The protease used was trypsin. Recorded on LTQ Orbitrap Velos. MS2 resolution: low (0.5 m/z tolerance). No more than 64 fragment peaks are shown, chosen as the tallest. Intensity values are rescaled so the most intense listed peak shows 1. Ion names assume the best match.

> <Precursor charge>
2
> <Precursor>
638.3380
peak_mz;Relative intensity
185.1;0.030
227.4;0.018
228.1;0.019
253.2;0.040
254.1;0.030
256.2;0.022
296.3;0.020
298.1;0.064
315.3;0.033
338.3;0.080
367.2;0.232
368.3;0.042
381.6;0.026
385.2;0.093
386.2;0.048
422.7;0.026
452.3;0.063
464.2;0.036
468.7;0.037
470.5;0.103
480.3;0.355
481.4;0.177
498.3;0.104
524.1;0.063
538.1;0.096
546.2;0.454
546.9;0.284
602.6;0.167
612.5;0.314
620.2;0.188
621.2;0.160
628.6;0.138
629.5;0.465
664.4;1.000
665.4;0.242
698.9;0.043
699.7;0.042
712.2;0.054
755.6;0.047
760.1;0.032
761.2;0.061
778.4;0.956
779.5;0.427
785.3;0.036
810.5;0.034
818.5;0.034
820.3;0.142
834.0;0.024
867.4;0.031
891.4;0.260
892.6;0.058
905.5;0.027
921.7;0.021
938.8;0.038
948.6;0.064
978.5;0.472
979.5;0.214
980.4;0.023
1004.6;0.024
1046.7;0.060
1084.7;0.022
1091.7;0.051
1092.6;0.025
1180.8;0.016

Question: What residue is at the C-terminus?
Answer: Arginine, symbol R.

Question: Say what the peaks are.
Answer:
185.1 → b2
298.1 → b3
338.3 → y2
367.2 → b4-H2O
385.2 → b4
452.3 → y3
470.5 → a5
480.3 → b5-H2O
498.3 → b5
546.2 → y9 2+
612.5 → b6
629.5 → precursor-H2O 2+
664.4 → y5
665.4 → y5 iso1
778.4 → y6
779.5 → y6 iso1
891.4 → y7
892.6 → y7 iso1
978.5 → y8
979.5 → y8 iso1
1091.7 → y9
1092.6 → y9 iso1

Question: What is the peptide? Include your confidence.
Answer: ALLSINPDNYR, 99%

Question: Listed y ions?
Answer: y2, y3, y5, y6, y7, y8 and y9.

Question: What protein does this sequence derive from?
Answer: Uncharacterized protein (POPTR_003G056700, A0A2K2B247, Populus trichocarpa), residues 248 to 258; number of other genes with the same peptide: 4.